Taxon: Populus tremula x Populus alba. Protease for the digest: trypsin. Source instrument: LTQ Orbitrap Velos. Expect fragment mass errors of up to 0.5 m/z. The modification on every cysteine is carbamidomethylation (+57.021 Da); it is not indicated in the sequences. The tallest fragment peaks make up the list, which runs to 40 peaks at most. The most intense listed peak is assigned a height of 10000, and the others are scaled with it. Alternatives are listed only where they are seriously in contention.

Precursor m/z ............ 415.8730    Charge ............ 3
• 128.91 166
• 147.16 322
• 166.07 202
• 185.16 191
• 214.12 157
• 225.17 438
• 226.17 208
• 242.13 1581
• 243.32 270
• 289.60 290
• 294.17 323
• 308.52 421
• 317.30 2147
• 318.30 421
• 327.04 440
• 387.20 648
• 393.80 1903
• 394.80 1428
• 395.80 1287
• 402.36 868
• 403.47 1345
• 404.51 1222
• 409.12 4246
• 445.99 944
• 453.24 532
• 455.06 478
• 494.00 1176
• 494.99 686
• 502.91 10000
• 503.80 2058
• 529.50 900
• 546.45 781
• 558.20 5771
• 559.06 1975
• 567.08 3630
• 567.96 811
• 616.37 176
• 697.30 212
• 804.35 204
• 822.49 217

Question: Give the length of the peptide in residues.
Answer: Length: 10 residues.

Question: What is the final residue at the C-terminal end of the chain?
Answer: K (lysine).

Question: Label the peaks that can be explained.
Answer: {"y1 +K": 147.16, "y2 +M[Oxidation]": 294.17, "y4 2+ +FH": 289.60, "y6 2+ +PQ": 402.36, "y7 2+ +S": 445.99, "y8 2+ +N": 502.91, "y9 2+ +Q": 567.08, "b2 +IQ": 242.13, "y8-H2O 2+": 494.00, "b2-NH3": 225.17, "a2": 214.12, "y9-H2O 2+ or y9-NH3 2+": 558.20}

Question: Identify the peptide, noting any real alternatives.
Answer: IQNSPQFHM[Oxidation]K, 99%

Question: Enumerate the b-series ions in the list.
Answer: b2.

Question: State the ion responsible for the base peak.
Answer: The peak at m/z 502.91 belongs to y8 2+, i.e. the last 8 residues (NSPQFHMK), charge 2+.

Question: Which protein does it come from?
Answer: Polygalacturonase (POPTR_008G100500, A0A2K1ZEU1, Populus trichocarpa), residues 236 to 245; it is shared, with other genes numbering 5.

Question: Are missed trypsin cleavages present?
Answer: It has none.